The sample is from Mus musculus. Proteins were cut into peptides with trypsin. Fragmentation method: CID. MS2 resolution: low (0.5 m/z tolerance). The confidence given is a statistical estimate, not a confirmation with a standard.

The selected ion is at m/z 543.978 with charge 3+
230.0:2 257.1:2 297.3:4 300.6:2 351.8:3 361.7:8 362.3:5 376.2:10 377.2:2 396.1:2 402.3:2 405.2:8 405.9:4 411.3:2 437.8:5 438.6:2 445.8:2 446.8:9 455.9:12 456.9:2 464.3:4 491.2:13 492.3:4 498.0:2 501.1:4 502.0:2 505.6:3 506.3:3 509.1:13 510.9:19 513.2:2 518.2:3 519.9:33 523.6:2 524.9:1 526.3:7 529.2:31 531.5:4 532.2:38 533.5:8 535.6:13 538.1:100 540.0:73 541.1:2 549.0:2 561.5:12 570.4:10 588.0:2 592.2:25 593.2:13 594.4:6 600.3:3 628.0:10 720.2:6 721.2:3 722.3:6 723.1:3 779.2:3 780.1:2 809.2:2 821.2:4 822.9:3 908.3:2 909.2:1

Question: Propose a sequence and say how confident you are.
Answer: [TMT6plex]-ILHESTQTDK[TMT6plex], probability 99%

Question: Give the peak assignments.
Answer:
376.2 → y1
491.2 → y2
592.2 → y3
720.2 → y4
821.2 → y5
908.3 → y6
722.3 → b4
361.7 → b4++
809.2 → b5
405.2 → b5++
455.9 → b6++
519.9 → b7++
570.4 → b8++
628.0 → b9++
446.8 → b6-H2O++
538.1 → p-H2O+++
377.2 → y1 M+1
492.3 → y2 M+1
721.2 → y4 M+1
723.1 → b4 M+1
909.2 → y6 M+1

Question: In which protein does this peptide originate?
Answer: Monofunctional C1-tetrahydrofolate synthase, mitochondrial (Mthfd1l, Q3V3R1), residues 506 to 515.

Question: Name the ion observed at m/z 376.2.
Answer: m/z 376.2: y1, the last residue (K), charge 1+.

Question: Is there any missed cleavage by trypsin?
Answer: No missed cleavages.

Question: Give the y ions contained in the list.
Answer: y1, y2, y3, y4, y5 and y6.